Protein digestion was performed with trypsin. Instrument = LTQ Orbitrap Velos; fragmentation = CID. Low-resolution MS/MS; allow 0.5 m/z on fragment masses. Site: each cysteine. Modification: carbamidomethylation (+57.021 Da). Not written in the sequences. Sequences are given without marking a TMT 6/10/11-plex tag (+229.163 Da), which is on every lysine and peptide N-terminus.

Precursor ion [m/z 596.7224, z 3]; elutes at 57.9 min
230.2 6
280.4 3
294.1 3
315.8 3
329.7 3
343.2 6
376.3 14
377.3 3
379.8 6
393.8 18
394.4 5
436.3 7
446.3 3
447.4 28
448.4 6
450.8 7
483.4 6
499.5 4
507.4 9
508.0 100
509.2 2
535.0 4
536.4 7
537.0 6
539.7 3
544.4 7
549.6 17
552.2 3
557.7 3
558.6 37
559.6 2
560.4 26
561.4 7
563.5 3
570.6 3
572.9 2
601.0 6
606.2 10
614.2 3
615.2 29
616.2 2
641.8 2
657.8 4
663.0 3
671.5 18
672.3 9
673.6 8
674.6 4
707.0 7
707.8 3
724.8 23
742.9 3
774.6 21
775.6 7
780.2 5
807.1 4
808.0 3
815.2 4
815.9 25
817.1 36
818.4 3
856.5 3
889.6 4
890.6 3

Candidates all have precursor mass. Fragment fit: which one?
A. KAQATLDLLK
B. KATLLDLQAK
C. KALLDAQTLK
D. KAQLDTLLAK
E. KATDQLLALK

D fits best. Per candidate, the matched b and y ions number 7 for A, 8 for B, 6 for C, 17 for D and 11 for E.

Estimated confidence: almost certain
Interpreted peaks: {"376.3": "y1+", "377.3": "y1+ 13C", "393.8": "b3++", "447.4": "y2+", "448.4": "y2+ 13C", "508.0": "b5++", "549.6": "b6-H2O++", "558.6": "b6++", "560.4": "y3+", "561.4": "y3+ 13C", "606.2": "b7-H2O++", "615.2": "b7++", "671.5": "b8++", "673.6": "y4+", "674.6": "y4+ 13C", "707.0": "b9++", "774.6": "y5+", "775.6": "y5+ 13C", "889.6": "y6+"}